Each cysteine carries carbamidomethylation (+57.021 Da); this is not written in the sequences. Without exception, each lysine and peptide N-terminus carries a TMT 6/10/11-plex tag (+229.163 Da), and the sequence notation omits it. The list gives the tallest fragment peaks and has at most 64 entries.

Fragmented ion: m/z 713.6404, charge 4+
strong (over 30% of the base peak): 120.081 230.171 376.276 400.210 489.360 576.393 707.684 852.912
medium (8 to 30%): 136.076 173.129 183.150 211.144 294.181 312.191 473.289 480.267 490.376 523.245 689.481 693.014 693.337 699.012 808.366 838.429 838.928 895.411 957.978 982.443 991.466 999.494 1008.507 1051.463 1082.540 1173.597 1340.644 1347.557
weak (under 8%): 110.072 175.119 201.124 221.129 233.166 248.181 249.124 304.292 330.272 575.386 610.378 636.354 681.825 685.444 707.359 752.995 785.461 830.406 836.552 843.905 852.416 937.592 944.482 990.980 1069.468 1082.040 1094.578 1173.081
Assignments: {"376.276": "y1+", "489.360": "y2+", "576.393": "y3+", "689.481": "y4+", "836.552": "y5+", "937.592": "y6+", "752.995": "y9++", "693.337": "b4+", "808.366": "b5+", "895.411": "b6+", "982.443": "b7+", "1069.468": "b8+", "1347.557": "b10+", "852.912": "b11++", "957.978": "b13++", "1008.507": "b14++", "1082.040": "b15++", "1051.463": "b8-H2O+", "843.905": "b11-H2O++", "999.494": "b14-H2O++", "1173.081": "b17-H2O++", "1173.597": "b17-NH3++", "173.129": "internal-LS-CO", "183.150": "internal-PI-CO", "201.124": "internal-LS", "211.144": "internal-PI", "221.129": "internal-TF-CO", "249.124": "internal-TF", "294.181": "internal-PIT-H2O", "312.191": "internal-PIT", "636.354": "internal-YDK", "120.081": "immonium F", "136.076": "immonium Y", "230.171": "tag ion", "1082.540": "b15++ isotope"}
Likeliest peptide: FSNDDSSSYDKPITFLSLK
Probability correct: 99%
Modified residues: only the fixed ones
Mass error: +2.3 ppm
Intensity explained: 70%
Precursor neutral mass: 2850.532 Da

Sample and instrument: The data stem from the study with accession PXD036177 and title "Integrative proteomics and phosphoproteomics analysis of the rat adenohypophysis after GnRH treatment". Source organism: Rattus norvegicus. Sample details: material: adenohypophysis; multiplexed conditions: negative control and GnRH (gonadorelin) treated. Enzyme used for proteolysis: trypsin. Data were collected with HCD fragmentation on Q Exactive HF.